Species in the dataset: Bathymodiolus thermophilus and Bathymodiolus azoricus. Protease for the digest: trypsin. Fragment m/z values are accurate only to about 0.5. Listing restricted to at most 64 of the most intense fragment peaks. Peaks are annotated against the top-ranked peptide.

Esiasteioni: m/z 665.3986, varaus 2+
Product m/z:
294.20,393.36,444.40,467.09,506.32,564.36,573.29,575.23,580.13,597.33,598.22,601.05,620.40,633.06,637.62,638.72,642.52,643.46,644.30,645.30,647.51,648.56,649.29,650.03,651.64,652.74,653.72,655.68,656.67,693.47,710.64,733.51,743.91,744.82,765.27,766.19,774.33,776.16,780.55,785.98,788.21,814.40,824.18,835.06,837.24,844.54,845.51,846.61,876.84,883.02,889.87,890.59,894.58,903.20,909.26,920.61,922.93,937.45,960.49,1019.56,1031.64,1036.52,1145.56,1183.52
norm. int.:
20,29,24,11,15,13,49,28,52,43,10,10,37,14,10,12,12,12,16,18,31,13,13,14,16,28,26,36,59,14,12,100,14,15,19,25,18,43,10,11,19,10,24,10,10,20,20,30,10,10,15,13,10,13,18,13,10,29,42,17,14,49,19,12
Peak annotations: y6 at 733.51; prec-H2O++ at 656.67; y10++ at 573.29; b10 at 1036.52; b6 at 597.33; y8 at 960.49; y5 at 620.40; y7 at 846.61; b9 at 937.45; y3 at 393.36; y2 at 294.20; y10 at 1145.56; b10-NH3 at 1019.56; y4 at 506.32; y9 at 1031.64; b7-NH3 at 693.47; b9-NH3 at 920.61; b11 at 1183.52; b5-NH3 at 467.09; b6 M+1 at 598.22
Best candidate: ALNANIINIVFK
Confidence in the match: 99%
Monoisotopic mass: 1328.7816 Da | Explained intensity: 44% | Bonds covered: 10 of 11 | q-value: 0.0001 | Neutral mass: 1328.783 Da